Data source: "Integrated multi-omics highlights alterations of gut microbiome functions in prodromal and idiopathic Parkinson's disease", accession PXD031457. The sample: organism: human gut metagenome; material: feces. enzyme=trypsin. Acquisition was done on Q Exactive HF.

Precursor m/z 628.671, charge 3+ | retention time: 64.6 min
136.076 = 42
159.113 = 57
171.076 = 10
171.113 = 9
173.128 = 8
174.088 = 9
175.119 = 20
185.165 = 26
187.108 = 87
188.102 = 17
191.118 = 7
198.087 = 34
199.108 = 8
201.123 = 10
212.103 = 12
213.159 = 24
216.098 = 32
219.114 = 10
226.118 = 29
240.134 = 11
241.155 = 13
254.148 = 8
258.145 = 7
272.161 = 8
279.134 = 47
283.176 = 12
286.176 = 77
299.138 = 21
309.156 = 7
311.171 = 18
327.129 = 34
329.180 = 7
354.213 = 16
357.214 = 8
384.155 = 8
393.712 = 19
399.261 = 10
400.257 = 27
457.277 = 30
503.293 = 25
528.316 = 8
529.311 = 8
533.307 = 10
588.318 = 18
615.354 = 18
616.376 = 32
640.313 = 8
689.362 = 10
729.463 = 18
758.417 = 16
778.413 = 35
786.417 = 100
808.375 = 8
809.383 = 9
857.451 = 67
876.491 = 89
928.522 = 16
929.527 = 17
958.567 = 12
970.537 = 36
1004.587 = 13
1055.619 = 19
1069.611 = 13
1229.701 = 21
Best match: NTIPNDPQKPFVTSGIR
Conf.: 0.90
Mods: none
Theoretical neutral mass: 1882.9901 Da
Bonds covered: 7 of 16
Measured neutral mass: 1882.991 Da
Ions assigned: 876.491 y8+; 778.413 y14++; 198.087 b2-H2O+; 327.129 int PND; 216.098 b2+; 1229.701 y11+; 175.119 y1+; 615.354 y11++; 311.171 b3-H2O+; 188.102 a2+; 354.213 int PQK; 1004.587 y9+; 240.134 int SGI-H2O; 533.307 y5+; 258.145 int SGI; 329.180 b3+